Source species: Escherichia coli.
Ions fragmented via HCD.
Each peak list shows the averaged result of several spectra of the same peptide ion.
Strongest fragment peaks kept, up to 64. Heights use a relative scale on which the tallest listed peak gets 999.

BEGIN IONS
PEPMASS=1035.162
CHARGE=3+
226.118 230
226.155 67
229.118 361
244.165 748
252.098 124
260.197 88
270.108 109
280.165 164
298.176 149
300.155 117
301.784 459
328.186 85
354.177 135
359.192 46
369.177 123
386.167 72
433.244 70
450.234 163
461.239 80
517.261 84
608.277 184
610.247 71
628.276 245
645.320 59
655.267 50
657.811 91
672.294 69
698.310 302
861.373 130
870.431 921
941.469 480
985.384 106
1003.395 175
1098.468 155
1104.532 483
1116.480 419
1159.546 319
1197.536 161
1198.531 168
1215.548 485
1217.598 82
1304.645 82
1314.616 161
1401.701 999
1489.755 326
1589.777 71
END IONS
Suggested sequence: AEGQTNADDTLVVEASTPSLYAPQQSADPK, very high
PTMs: none; Share of listed intensity explained: 72%; Bonds covered: 16 of 29; Species: Escherichia coli
What each peak is:
244.165,y2
359.192,y3
517.261,y5
645.320,y6
870.431,y8
941.469,y9
1104.532,y10
1304.645,y12
1401.701,y13
1589.777,y15
386.167,b4
672.294,b7
1003.395,b10
1116.480,b11
1215.548,b12
1314.616,b13
226.155,y2-H2O
655.267,b7-NH3
985.384,b10-H2O
1098.468,b11-H2O
1197.536,b12-H2O
1198.531,b12-NH3
226.118,internal-PQ
229.118,internal-VE
280.165,internal-PSL-H2O
298.176,internal-PSL
300.155,internal-VEA
328.186,internal-VVE
354.177,internal-PQQ
461.239,internal-PSLY